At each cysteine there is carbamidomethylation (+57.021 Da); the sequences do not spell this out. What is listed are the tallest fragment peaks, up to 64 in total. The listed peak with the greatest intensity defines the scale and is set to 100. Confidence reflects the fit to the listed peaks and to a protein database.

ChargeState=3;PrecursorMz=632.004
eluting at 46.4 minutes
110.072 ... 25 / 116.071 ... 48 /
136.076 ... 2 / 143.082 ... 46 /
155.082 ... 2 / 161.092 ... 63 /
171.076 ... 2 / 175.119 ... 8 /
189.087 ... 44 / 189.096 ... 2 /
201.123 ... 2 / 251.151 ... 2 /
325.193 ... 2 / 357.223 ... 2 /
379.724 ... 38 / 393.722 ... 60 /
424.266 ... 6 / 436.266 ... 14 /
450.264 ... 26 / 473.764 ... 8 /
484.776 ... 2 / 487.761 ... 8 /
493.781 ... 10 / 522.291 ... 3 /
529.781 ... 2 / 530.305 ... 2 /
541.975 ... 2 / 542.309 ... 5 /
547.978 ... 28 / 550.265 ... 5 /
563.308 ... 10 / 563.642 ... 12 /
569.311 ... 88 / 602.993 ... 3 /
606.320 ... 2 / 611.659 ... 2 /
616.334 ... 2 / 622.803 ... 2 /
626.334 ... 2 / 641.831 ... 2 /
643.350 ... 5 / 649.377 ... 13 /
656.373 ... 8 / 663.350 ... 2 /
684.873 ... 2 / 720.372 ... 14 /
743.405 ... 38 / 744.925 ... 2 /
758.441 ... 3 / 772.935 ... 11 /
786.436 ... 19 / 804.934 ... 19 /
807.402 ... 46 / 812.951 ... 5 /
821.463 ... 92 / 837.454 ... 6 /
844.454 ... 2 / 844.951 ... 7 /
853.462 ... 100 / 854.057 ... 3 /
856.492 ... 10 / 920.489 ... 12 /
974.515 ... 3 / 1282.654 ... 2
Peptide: STPGLRPQHLSGLEM(+15.99)VR [0.99]
PTMs: oxidation on M15 | Formula: C80H136N26O25S | Monoisotopic mass: 1892.9891 Da | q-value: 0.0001 | Protein: RNA 3'-terminal phosphate cyclase (RtcA, Q9D7H3) | Neutral mass: 1892.990 Da | Order not fixed by the main ion series: G4-R6, P7-Q8, E14-V16
Identified fragments: 853.462 y(15) 2+, 821.463 y(15)-CH4SO 2+, 569.311 y(15) 3+, 161.092 a(2), 807.402 y(7), 189.087 b(2), 743.405 y(7)-CH4SO, 110.072 imm(H), 804.934 y(14) 2+, 720.372 y(6), 649.377 int. PGLRPQ, 920.489 y(8), 772.935 y(14)-CH4SO 2+, 856.492 y(8)-CH4SO, 175.119 y(1), 487.761 b(9) 2+, 656.373 y(6)-CH4SO, 844.951 y(15)-NH3 2+, 837.454 b(8), 424.266 int. PGLR, 550.265 y(4), 974.515 b(9), 602.993 y(16) 3+, 641.831 y(11) 2+, 357.223 y(3)-CH4SO, 844.454 y(15)-H2O 2+, 663.350 y(5), 171.076 b(2)-H2O, 616.334 b(12) 2+, 1282.654 y(11)

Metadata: The sample originates from Mus musculus. Sample conditions: strain: mHippoE-2; material: hippocampal cell line lysate; extract: RNA pulldown, streptavidin-agarose, biotin elution. The digest was prepared with trypsin. MS/MS acquired on Q Exactive HF.